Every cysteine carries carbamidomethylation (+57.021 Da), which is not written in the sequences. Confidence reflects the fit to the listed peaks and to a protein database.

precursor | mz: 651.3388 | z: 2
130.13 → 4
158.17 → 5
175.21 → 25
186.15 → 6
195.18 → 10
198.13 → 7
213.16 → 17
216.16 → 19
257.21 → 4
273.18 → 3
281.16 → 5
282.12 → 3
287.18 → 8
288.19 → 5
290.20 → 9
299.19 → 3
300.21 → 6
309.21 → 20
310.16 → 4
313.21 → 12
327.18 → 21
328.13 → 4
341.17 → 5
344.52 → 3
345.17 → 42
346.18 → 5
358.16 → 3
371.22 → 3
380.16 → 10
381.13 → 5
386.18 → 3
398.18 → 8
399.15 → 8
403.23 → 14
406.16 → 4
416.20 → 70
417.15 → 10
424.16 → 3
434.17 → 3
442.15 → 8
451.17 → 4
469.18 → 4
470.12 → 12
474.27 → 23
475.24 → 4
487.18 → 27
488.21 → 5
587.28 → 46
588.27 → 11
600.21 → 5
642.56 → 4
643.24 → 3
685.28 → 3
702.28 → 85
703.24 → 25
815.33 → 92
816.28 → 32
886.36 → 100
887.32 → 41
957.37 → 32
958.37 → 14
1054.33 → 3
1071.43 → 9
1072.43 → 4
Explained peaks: 175.21 -> y1 | 290.20 -> y2 | 403.23 -> y3 | 474.27 -> y4 | 587.28 -> y5 | 702.28 -> y6 | 815.33 -> y7 | 886.36 -> y8 | 957.37 -> y9 | 1071.43 -> y10 | 130.13 -> b1 | 345.17 -> b3 | 416.20 -> b4 | 487.18 -> b5 | 600.21 -> b6 | 158.17 -> y1-NH3 | 273.18 -> y2-NH3 | 386.18 -> y3-NH3 | 685.28 -> y6-NH3 | 213.16 -> b2-H2O | 327.18 -> b3-H2O | 398.18 -> b4-H2O | 399.15 -> b4-NH3 | 469.18 -> b5-H2O | 470.12 -> b5-NH3 | 417.15 -> b4 M+1 | 475.24 -> y4 M+1 | 488.21 -> b5 M+1 | 588.27 -> y5 M+1 | 703.24 -> y6 M+1 | 816.28 -> y7 M+1 | 887.32 -> y8 M+1 | 958.37 -> y9 M+1 | 1072.43 -> y10 M+1
Top candidate: (ac)-STNAAIDLALDR
Confidence: near certain
Modified residues: acetylation on the N-terminus | Elemental formula: C54H92N16O21 | Calculated mass: 1300.6623 Da | Explained intensity: 82% | Backbone bonds with an ion: 11 of 11 | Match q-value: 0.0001 | Order taken from the database: none

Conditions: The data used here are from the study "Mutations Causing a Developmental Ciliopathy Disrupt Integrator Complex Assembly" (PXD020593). Organisms in this study: Drosophila melanogaster and Homo sapiens. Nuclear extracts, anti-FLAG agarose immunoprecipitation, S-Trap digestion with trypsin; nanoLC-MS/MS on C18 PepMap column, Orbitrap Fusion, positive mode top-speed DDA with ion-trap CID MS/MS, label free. Recorded for this sample: strain: S2. The proteins had been digested by trypsin. Spectrometer: Orbitrap Fusion. Low-resolution MS/MS; allow 0.5 m/z on fragment masses.